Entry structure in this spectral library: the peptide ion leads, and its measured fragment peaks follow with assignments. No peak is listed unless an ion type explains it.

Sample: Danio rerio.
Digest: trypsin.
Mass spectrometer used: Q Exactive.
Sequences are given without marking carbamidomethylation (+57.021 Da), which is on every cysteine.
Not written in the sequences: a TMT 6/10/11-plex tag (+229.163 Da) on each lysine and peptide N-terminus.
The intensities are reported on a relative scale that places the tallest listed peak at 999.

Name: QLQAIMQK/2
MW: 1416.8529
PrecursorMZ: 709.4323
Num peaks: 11
230.170 999 tag ion
330.235 45 a1
358.229 226 b1
376.276 312 y1
471.313 40 b2
504.336 47 y2
599.373 118 b3
635.375 59 y3
670.409 157 b4
783.490 45 b5
819.498 38 y5
Match probability: 99%

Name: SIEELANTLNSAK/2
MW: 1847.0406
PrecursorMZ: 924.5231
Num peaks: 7
230.170 999 tag ion
317.202 230 b1
376.276 725 y1
559.329 238 b3
648.390 247 y4
688.372 750 b4
801.451 330 b5
Match probability: 99%